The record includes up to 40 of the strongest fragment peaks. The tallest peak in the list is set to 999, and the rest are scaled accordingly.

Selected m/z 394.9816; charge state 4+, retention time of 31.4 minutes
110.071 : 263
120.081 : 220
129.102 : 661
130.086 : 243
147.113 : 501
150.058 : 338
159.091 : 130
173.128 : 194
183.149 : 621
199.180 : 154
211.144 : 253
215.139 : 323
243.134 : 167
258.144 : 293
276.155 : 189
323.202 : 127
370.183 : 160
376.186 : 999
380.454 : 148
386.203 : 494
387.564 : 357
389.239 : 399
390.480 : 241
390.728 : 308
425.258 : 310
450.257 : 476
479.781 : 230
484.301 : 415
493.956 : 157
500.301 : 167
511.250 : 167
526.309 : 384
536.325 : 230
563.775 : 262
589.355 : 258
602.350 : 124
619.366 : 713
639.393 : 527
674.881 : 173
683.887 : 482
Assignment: PLEGNVHLKSLIEK
Match confidence: 99%
Modified residues: none; Chemical formula: C71H121N19O21; Mass error: -0.7 ppm; Bonds covered: 9 of 13; Precursor neutral mass: 1575.897 Da
Fragment ions: immonium H 110.071 | y1-H2O 129.102 | y1-NH3 130.086 | y1 147.113 | a2 183.149 | b2 211.144 | internal LE-CO 215.139 | internal LE 243.134 | y2-H2O 258.144 | y2 276.155 | y8^3 323.202 | y3 389.239 | precursor-H2O^4 390.480 | precursor-NH3^4 390.728 | y8^2 484.301 | y13^3 493.956 | b5 511.250 | precursor^3 526.309 | y5 589.355 | y11^2 619.366 | y12-H2O^2 674.881 | y12^2 683.887

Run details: The sample: run type: standard. For these spectra the fragmentation method was HCD. Material: synthetic peptides.